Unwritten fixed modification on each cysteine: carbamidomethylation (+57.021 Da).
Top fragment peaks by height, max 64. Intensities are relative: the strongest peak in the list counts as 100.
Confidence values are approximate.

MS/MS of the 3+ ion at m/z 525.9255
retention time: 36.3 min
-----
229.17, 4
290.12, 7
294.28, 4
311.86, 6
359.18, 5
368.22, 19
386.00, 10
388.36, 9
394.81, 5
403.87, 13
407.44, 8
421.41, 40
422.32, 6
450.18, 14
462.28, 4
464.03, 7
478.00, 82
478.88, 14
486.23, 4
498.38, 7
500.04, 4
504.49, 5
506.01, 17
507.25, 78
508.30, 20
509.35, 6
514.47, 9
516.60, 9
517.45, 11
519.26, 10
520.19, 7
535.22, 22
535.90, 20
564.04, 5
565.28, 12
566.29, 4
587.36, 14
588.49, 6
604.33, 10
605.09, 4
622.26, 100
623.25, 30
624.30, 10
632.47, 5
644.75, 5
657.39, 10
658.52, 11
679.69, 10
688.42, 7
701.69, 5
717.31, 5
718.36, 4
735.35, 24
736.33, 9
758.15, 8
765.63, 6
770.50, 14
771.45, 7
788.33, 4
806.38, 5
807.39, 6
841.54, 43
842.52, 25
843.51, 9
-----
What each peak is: y(2) = 290.12, y(3) = 450.18, y(4) = 507.25, y(5) = 622.26, y(6) = 735.35, y(6)++ = 368.22, y(7) = 806.38, y(7)++ = 403.87, b(6) = 657.39, b(7) = 770.50, b(7)++ = 386.00, b(8) = 841.54, b(8)++ = 421.41, b(9)++ = 478.00, b(10)++ = 535.22, b(11)++ = 564.04, y(6)-H2O = 717.31, y(7)-H2O = 788.33, a(3) = 294.28, y(4) isotope = 508.30, y(5) isotope = 623.25, y(6) isotope = 736.33, b(7) isotope = 771.45, b(8) isotope = 842.52
Call: AIHTAYLALDGCDR
ID confidence: 99%
Modifications: only the fixed ones
Chemical formula: C67H106N20O22S
Precursor error: +2.2 ppm
Intensity explained: 65%
Bonds covered: 7 of 13
Measured neutral mass: 1574.755 Da
Order not shown by the fragments: A1-Y6, D13-R14

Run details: The sample derives from Cutibacterium granulosum DSM 20700. Protein cleavage by trypsin. Instrument: Orbitrap Fusion Lumos, CID. Fragment tolerance: 0.5 m/z.